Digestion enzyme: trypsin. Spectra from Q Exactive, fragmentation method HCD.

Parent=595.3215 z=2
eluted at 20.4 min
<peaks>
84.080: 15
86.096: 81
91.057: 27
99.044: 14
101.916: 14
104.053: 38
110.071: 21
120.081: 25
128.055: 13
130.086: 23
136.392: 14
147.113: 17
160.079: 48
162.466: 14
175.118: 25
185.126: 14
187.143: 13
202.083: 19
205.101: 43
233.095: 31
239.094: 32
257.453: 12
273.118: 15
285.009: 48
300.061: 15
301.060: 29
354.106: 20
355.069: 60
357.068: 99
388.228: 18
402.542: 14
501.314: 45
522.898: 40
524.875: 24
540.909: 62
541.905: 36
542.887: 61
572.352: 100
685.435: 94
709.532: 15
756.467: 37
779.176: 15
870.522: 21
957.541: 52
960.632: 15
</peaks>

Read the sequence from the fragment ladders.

Precursor m/z 595.3215, charge 2+, neutral mass 1188.628 Da.

Start at 19.018 (water plus a proton) and follow the y series from the C-terminus:
y1 175.118: +156.100 = R
y3 388.228: +213.110 = a gap that could be G + R, or N + V
y4 501.314: +113.086 = L/I
y5 572.352: +71.038 = A
y6 685.435: +113.083 = L/I
y7 756.467: +71.032 = A
y8 870.522: +114.055 = N
y9 957.541: +87.019 = S
From the last y ion to the whole peptide (MH+): 232.09 = a gap that could be M + T

So far the sequence reads [gap 232.09]SNALAL[gap 213.110]R, with masses in place of the unread parts. L stands for leucine or isoleucine, which have the same mass.

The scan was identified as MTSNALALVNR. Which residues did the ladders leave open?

MT weighs 232.088, for the gap of 232.09.
VN weighs 213.111, for the gap of 213.110.
Total: 1188.628 Da calculated, 1188.628 Da from the precursor.

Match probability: 0.99
Fragment assignments: 572.352 y5, 685.435 y6, 86.096 imm. L/I, 957.541 y9, 501.314 y4, 205.101 a2, 104.053 imm. M, 756.467 y7, 233.095 b2, 175.118 y1, 870.522 y8, 388.228 y3, 273.118 int SNA